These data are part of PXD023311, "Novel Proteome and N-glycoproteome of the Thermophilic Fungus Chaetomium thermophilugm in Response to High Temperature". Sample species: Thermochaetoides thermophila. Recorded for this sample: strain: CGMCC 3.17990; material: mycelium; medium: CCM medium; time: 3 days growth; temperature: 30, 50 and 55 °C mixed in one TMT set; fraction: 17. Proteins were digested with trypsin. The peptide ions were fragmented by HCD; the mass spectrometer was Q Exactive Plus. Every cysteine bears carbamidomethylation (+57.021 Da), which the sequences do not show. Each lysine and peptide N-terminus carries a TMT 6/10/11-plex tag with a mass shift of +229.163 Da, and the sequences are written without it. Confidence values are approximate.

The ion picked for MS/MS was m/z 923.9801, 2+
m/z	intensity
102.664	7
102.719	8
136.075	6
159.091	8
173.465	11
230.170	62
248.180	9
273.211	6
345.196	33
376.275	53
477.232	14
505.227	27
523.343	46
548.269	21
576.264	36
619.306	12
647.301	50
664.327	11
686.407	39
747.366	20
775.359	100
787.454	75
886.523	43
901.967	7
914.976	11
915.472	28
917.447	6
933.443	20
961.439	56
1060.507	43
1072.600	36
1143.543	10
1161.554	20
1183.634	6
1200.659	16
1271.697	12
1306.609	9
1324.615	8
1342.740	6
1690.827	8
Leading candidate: DCAAQWVTYFK, probability 0.99
Monoisotopic mass: 1845.9489 Da
Precursor error: -1.8 ppm
Cleavages seen: 10 of 10
Source protein: Oxidoreductase-like protein (CTHT_0016700, G0S2C0)
Taxon: Chaetomium thermophilum
Identified fragments:
imm. Y: 136.075
imm. W: 159.091
cleaved tag: 230.170
b1: 345.196
y1: 376.275
a2: 477.232
b2: 505.227
y2: 523.343
a3: 548.269
b3: 576.264
a4: 619.306
b4: 647.301
y3: 686.407
a5: 747.366
b5: 775.359
y4: 787.454
y5: 886.523
parent-H2O^2: 914.976
parent-NH3^2: 915.472
a6: 933.443
b6: 961.439
b7: 1060.507
y6: 1072.600
b8-H2O: 1143.543
b8: 1161.554
y7-NH3: 1183.634
y7: 1200.659
y8: 1271.697
b9-H2O: 1306.609
b9: 1324.615
y9: 1342.740